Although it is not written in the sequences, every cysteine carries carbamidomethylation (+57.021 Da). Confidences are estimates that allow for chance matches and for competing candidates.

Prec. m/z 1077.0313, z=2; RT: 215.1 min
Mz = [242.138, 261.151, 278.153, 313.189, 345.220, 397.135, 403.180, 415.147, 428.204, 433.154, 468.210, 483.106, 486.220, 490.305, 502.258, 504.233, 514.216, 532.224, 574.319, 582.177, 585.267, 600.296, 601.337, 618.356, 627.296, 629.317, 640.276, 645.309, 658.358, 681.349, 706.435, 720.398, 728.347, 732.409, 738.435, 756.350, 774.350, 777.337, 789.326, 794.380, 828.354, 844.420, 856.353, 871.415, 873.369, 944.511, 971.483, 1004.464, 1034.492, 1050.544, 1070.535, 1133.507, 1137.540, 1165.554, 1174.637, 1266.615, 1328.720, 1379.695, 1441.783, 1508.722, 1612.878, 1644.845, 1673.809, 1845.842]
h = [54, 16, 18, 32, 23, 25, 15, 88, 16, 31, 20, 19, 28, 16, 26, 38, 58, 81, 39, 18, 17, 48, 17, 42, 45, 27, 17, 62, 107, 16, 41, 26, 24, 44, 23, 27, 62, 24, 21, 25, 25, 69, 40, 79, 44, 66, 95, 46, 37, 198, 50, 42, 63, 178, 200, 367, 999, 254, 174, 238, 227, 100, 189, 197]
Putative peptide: ETSDVIELTDGNFNQLVMK 99%
Mods: none; Precursor mass error: +5.7 ppm; Matched intensity: 30%; Bond coverage: 10 of 18; Stretches of unproven order: E1-D4, G11-F13, N14-Q15, L16-V17, M18-K19
Peaks accounted for: 278.153 -> y2; 403.180 -> int TSDV; 415.147 -> b4-H2O; 433.154 -> b4; 490.305 -> y4; 504.233 -> a5; 514.216 -> b5-H2O; 532.224 -> b5; 601.337 -> y5-NH3; 627.296 -> b6-H2O; 645.309 -> b6; 681.349 -> y12-H2O²⁺; 732.409 -> y6; 774.350 -> b7; 1050.544 -> y9; 1165.554 -> y10; 1266.615 -> y11; 1379.695 -> y12

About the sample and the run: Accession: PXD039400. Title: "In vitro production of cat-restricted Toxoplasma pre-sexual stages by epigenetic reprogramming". Organisms in this study: Homo sapiens and Toxoplasma gondii RH. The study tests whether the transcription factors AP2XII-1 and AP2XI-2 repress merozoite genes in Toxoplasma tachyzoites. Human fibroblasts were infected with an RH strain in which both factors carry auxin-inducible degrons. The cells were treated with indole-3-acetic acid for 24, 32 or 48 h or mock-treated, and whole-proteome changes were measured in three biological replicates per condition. Recorded for this sample: strain: RH AP2XII-1 mAID / AP2XI-2 mAID; material: infected human foreskin fibroblast cells; genotype: AP2XII-1 and AP2XI-2 conditional double knockdown (auxin-inducible degron); treatment: indole-3-acetic acid (AP2 depletion); time: 48 h; medium: DMEM with 10% fetal bovine serum. Digestion enzyme: trypsin. These spectra were measured on Q Exactive HF.